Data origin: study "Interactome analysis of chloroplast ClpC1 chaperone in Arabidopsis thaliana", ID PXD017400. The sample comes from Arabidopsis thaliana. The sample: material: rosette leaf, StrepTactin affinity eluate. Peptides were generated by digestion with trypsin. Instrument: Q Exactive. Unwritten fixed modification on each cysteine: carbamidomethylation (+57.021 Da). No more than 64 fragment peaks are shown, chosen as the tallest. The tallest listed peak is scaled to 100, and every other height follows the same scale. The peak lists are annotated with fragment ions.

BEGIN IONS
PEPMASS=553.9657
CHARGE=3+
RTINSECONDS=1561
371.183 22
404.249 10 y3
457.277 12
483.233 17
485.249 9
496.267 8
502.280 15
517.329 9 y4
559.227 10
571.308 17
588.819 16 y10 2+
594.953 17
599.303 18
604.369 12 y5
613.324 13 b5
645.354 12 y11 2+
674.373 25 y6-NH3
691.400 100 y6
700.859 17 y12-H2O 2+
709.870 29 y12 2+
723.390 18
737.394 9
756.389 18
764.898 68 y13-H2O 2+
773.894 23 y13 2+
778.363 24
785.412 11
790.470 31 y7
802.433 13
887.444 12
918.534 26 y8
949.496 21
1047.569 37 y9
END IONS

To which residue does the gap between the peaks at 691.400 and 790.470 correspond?
Taking the difference yields 99.070, in agreement with valine (V), residue mass 99.068.

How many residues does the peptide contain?
Length: 14 residues.

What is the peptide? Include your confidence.
IQELEEQVSSLEKK - 0.99

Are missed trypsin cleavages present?
n = 1; after K13.

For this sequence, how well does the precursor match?
Theoretical m/z 553.9648; mass error +1.6 ppm.

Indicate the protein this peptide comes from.
WIT1/2 N-terminal helical bundle domain-containing protein (AXX17_At2g28560, A0A178VW20), residues 643 to 656 (not unique: other genes encoding it, 3).